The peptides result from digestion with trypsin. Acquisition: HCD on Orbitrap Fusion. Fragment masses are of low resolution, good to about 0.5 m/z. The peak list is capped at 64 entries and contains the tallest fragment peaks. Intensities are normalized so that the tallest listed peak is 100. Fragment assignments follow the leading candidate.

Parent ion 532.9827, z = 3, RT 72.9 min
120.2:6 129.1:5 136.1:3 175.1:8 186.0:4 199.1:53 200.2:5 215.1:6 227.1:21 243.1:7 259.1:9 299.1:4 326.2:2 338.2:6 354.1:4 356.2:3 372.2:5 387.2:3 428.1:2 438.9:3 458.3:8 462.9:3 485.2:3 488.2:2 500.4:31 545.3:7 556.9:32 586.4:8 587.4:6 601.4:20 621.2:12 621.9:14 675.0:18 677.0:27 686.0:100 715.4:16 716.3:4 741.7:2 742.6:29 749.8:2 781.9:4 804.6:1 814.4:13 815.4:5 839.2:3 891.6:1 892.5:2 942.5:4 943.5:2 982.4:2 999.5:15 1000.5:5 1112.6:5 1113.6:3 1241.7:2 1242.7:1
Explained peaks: 175.1 [y1 +R], 387.2 [y3 +VL], 458.3 [y4 +A], 586.4 [y5 +K], 715.4 [y6 +E], 814.4 [y7 +V], 942.5 [y8 +Q], 999.5 [y9 +G], 500.4 [y9^2], 1112.6 [y10 +L], 556.9 [y10^2], 1241.7 [y11 +E], 621.9 [y11^2], 686.0 [y12^2 +E], 742.6 [y13^2 +L], 227.1 [b2 +LL], 356.2 [b3 +E], 485.2 [b4 +E], 462.9 [y8-H2O^2], 677.0 [y12-H2O^2], 338.2 [b3-H2O], 199.1 [a2], 716.3 [y6+i], 815.4 [y7+i], 943.5 [y8+i], 1000.5 [y9+i], 1113.6 [y10+i], 1242.7 [y11+i]
Interpretation: LLEELGQVEKAVLR, probability 99%
Elemental formula: C71H125N19O22
Mass error: +1.0 ppm
Explained intensity: 74%
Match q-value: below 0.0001